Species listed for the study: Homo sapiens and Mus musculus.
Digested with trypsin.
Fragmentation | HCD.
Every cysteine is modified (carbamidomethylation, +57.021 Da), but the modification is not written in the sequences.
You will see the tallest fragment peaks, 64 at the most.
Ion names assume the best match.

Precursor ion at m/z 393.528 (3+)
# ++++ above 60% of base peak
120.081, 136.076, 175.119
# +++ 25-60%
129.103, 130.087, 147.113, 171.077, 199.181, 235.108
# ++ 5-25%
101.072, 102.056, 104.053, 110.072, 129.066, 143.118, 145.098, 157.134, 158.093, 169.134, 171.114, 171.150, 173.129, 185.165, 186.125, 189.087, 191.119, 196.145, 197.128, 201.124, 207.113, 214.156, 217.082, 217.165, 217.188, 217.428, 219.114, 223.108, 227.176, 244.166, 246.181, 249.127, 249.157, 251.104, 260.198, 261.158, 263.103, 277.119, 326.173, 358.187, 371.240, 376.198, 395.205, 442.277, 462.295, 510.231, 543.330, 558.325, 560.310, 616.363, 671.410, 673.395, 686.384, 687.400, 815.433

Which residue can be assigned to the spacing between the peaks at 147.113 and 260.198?
The gap equals 113.085 and corresponds to leucine or isoleucine (L/I), which has a residue mass of 113.084.

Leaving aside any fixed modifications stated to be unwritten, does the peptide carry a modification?
No, there is none to report.

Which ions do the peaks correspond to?
m/z 147.113: y1 +K
m/z 260.198: y2 +L
m/z 462.295: y4 +TT
m/z 686.384: y6 +SH
m/z 815.433: y7 +E
m/z 217.082: b2 +TD
m/z 129.103: y1-H2O
m/z 130.087: y1-NH3
m/z 189.087: a2
m/z 102.056: immonium E
m/z 110.072: immonium H
m/z 120.081: immonium F

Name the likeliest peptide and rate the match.
TDFESHTTLK
Probability correct: 99%